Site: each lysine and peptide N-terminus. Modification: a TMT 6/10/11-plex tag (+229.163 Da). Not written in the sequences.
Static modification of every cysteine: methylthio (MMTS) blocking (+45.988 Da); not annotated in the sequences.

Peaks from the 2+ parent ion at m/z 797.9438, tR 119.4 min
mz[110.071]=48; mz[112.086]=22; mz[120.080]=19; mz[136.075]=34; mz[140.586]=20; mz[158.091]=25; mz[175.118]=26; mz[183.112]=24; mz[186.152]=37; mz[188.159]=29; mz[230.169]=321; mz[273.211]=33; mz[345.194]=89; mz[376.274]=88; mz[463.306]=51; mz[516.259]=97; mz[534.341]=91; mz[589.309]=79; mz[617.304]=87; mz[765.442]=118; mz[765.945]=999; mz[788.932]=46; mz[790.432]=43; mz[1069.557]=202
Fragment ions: [(765.945, "precursor-CH4SO++"), (230.169, "cleaved tag"), (516.259, "b3"), (534.341, "y3"), (345.194, "b1"), (376.274, "y1"), (617.304, "b4"), (589.309, "a4"), (463.306, "y2"), (788.932, "precursor-H2O++")]
Peptide: DGNTALM(+15.99)IASK, probability 99%
Calculated mass: 1593.8802 Da; Bonds covered: 6 of 10; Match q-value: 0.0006; Order taken from the database: G2-N3, A5-I8

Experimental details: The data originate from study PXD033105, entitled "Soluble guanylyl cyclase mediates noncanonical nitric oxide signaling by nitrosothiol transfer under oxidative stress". Species listed for the study: Mus musculus and Rattus norvegicus. Enzymatic digestion was performed using trypsin. Acquisition was done on Q Exactive HF.